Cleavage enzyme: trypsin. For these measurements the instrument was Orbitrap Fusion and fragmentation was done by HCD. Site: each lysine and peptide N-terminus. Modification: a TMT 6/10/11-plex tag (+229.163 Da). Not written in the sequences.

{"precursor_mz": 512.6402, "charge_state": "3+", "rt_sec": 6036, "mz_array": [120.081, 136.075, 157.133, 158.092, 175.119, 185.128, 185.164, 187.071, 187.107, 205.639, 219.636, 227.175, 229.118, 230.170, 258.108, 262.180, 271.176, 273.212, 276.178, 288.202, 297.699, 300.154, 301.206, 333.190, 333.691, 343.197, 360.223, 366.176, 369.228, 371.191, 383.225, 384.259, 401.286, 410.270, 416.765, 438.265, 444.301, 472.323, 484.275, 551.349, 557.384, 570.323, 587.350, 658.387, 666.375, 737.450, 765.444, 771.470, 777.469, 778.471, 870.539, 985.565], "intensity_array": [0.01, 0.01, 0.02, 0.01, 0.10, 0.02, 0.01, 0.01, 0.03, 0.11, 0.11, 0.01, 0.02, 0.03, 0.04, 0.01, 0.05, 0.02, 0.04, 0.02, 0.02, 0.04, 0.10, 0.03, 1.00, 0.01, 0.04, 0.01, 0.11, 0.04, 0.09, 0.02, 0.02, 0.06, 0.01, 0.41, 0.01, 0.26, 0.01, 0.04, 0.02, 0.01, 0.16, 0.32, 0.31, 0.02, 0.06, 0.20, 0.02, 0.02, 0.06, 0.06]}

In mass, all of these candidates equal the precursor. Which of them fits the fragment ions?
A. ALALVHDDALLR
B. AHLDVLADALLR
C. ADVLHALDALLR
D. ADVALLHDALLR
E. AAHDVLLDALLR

Result: B, AHLDVLADALLR. Match counts for b and y ions: 6 for A, 18 for B, 9 for C, 6 for D and 6 for E.

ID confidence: 0.99
Ion assignments: 175.12 y1 +R, 288.20 y2 +L, 401.29 y3 +L, 472.32 y4 +A, 587.35 y5 +D, 658.39 y6 +A, 771.47 y7 +L, 870.54 y8 +V, 985.57 y9 +D, 301.21 b1 +A, 438.27 b2 +H, 219.64 b2++, 551.35 b3 +L, 276.18 b3++, 666.38 b4 +D, 333.69 b4++, 765.44 b5 +V, 383.23 b5++, 158.09 y1-NH3, 271.18 y2-NH3, 384.26 y3-NH3, 570.32 y5-NH3, 273.21 a1, 410.27 a2, 737.45 a5, 157.13 int LA-CO, 185.13 int LA, 187.07 int AD, 227.18 int LL, 229.12 int LD, 258.11 int ADA, 300.15 int LAD, 366.18 int HLD, 371.19 int LADA, 230.17 whole tag